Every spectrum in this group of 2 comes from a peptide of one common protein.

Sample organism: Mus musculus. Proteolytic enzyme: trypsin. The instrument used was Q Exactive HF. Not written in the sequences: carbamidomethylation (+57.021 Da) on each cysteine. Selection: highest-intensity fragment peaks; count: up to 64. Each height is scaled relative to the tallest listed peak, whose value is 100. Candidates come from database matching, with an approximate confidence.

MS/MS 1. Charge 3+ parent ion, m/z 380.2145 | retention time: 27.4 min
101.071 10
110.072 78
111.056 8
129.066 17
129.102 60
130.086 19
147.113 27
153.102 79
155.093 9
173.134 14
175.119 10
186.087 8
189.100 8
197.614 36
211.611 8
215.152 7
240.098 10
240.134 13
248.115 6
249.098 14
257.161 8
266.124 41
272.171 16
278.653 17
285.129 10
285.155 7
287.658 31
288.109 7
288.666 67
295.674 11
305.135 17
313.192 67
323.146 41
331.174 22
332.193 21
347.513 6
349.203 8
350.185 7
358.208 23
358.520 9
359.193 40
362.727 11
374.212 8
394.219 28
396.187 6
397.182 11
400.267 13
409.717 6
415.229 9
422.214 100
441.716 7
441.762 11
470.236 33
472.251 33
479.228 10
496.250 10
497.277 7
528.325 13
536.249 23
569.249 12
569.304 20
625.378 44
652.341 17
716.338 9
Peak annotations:
- a(1), 101.071
- y(1), 175.119
- b(2)-NH3, 240.098
- y(2), 272.171
- y(5)^2+, 313.192
- y(6)^2+, 362.727
- precursor-H2O^3+, 374.212
- b(4)-H2O, 397.182
- y(3), 400.267
- y(8)^2+, 441.762
- b(5)-H2O, 496.250
- y(9)-NH3^2+, 497.277
- y(4), 528.325
- y(5), 625.378
Suggested sequence: QQGTVPQKPR 0.99

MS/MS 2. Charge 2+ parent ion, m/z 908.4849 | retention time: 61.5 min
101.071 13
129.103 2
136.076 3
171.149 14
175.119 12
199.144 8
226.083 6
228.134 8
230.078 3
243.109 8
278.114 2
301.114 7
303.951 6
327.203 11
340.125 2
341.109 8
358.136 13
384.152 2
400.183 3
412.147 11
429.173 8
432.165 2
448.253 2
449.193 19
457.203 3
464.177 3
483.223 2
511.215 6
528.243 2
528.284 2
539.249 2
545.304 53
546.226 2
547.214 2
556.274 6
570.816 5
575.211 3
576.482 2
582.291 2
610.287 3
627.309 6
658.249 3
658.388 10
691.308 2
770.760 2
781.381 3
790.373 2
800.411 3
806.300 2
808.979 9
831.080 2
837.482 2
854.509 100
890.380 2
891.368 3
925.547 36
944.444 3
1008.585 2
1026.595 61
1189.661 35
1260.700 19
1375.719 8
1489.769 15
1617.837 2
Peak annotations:
- imm. Q, 101.071
- imm. Y, 136.076
- a(2), 171.149
- y(1), 175.119
- b(2), 199.144
- int(VQ), 228.134
- int(ND), 230.078
- int(QN), 243.109
- int(NDA), 301.114
- b(3), 327.203
- int(QND), 358.136
- int(QNDA), 429.173
- y(4), 448.253
- int(VQND), 457.203
- int(NDAY), 464.177
- y(5)-NH3, 528.284
- b(5)-NH3, 539.249
- y(5), 545.304
- b(5), 556.274
- b(6)-NH3, 610.287
- b(6), 627.309
- y(6), 658.388
- b(7), 790.373
- y(15)-H2O^2+, 800.411
- y(8)-NH3, 837.482
- y(8), 854.509
- y(9), 925.547
- b(9)-H2O, 944.444
- y(10)-H2O, 1008.585
- y(10), 1026.595
- y(11), 1189.661
- y(12), 1260.700
- y(13), 1375.719
- y(14), 1489.769
- y(15), 1617.837
Suggested sequence: VVQNDAYTAPVLPSSVR 0.99

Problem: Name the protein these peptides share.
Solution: Polymerase delta-interacting protein 3 (Poldip3, Q8BG81).

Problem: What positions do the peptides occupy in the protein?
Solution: QQGTVPQKPR (103-112), VVQNDAYTAPVLPSSVR (230-246).

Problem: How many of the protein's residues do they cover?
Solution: 27 of 420 amino acid residues (6%).